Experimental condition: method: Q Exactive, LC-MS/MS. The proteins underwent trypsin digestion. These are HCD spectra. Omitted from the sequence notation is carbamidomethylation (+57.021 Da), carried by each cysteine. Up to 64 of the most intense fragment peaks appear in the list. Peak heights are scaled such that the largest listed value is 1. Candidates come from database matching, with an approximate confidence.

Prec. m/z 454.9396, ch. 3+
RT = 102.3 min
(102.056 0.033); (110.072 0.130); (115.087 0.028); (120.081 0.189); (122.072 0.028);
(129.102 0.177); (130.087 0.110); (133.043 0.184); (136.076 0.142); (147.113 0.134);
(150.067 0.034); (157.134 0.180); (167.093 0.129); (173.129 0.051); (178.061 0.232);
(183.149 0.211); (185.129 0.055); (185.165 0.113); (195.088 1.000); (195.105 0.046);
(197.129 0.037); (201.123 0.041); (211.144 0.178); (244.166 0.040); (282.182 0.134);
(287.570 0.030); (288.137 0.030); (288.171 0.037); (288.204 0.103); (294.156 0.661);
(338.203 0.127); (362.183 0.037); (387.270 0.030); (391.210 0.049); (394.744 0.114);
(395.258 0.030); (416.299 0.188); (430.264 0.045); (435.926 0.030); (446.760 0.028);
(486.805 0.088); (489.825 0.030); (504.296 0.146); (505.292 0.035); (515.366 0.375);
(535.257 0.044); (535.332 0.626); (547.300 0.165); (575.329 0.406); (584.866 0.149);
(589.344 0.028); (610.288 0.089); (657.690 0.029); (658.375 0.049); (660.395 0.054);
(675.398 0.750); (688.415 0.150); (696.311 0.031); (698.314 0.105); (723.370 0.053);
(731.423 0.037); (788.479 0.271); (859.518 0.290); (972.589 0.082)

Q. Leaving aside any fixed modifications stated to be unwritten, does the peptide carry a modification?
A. Modifications to report: none.

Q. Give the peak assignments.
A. 147.11 (y1), 416.30 (y3), 515.37 (y4), 675.40 (y5), 338.20 (y5 2+), 788.48 (y6), 394.74 (y6 2+), 859.52 (y7), 430.26 (y7 2+), 486.81 (y8 2+), 535.33 (y9 2+), 584.87 (y10 2+), 195.09 (b2), 294.16 (b3), 391.21 (b4), 504.30 (b5), 575.33 (b6), 288.17 (b6 2+), 688.42 (b7), 129.10 (y1-H2O), 130.09 (y1-NH3), 658.38 (y5-NH3), 167.09 (a2), 157.13 (int LA-CO), 183.15 (int PL-CO), 185.13 (int LA), 197.13 (int VP), 211.14 (int PL), 282.18 (int PLA), 110.07 (immonium H), 133.04 (immonium C(cam))

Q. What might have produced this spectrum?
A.
- GHVPLALCVLRK - 0.99

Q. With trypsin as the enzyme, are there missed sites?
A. 1, located after R11.

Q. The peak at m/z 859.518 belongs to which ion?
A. The peak at m/z 859.518 belongs to y7, i.e. the last 7 residues (ALCVLRK), charge 1+.

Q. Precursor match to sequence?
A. With a calculated m/z of 454.9395, the error comes to +0.3 ppm.

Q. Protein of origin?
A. Acyl-CoA synthetase short-chain family member 3, mitochondrial (ACSS3, Q9H6R3), residues 595 to 606.